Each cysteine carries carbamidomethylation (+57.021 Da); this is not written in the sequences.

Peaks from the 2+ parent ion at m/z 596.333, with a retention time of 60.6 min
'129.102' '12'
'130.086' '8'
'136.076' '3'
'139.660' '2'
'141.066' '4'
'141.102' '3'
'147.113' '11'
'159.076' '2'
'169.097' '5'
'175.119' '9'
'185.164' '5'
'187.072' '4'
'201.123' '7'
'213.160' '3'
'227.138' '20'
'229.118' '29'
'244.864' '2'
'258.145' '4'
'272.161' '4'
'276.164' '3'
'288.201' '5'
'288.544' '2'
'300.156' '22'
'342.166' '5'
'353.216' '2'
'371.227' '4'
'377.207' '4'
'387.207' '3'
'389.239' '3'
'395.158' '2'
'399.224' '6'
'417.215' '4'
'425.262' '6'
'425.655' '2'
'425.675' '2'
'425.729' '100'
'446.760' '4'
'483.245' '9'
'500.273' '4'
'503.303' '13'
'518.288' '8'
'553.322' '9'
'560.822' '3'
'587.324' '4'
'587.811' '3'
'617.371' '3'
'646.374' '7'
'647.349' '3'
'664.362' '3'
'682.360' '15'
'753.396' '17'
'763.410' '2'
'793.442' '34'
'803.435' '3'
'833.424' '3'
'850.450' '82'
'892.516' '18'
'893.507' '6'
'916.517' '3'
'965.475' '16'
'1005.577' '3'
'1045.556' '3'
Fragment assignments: 147.113 y1, 389.239 y3, 518.288 y4, 646.374 y5, 793.442 y6, 892.516 y7, 446.760 y7^2, 503.303 y8^2, 560.822 y9^2, 187.072 b2, 300.156 b3, 399.224 b4, 803.435 b7, 916.517 b8, 1045.556 b9, 129.102 y1-H2O, 130.086 y1-NH3, 258.145 y2-H2O, 371.227 y3-H2O, 500.273 y4-H2O, 159.076 a2, 272.161 a3, 587.324 precursor-H2O^2
Candidate: ADLVFKEIEK, probability 99%
Modifications: none | Theoretical neutral mass: 1190.6547 Da | Share of listed intensity explained: 31% | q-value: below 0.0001 | Species: Cricetulus griseus | Residues whose order the peaks leave open: none

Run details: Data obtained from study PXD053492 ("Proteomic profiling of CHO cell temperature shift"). Sample species: Cricetulus griseus. Proteolysis: trypsin. Data were collected with HCD fragmentation on Orbitrap Eclipse.